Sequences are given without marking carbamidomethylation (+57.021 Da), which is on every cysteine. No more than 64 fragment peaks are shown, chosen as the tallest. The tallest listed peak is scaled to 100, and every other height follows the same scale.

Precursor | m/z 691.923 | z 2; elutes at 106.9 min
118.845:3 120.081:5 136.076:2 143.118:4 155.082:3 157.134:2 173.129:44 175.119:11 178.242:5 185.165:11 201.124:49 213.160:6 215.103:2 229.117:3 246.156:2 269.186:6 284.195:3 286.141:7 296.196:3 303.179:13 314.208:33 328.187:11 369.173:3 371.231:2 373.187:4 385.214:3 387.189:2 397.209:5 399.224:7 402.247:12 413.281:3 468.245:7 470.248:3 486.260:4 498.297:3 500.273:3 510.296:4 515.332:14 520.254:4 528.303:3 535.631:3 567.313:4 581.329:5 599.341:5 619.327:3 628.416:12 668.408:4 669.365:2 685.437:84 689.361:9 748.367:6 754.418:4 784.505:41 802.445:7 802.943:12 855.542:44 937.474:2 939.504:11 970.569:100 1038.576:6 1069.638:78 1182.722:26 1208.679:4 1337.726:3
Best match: SIIVDAVGLLVGAR [confident]
Calculated monoisotopic mass: 1381.8293 Da | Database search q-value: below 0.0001 | Stretches of unproven order: S1-I2
Fragment ions: 173.129: a2, 175.119: y1, 185.165: internal IV-28, 201.124: b2, 213.160: internal IV, 215.103: internal VD, 246.156: y2, 286.141: internal VDA, 296.196: b3-18, 303.179: y3, 314.208: b3, 328.187: internal IVD, 399.224: internal IVDA, 402.247: y4, 413.281: b4, 510.296: b5-18, 515.332: y5, 528.303: b5, 581.329: b6-18, 599.341: b6, 628.416: y6, 668.408: y7-17, 685.437: y7, 784.505: y8, 855.542: y9, 970.569: y10, 1069.638: y11, 1182.722: y12

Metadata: Species of origin: Moorella thermoacetica ATCC 39073. Recorded for this sample: strain: ATCC 39073. The digest was prepared with trypsin. Fragmentation by HCD; spectra measured on Orbitrap Fusion Lumos.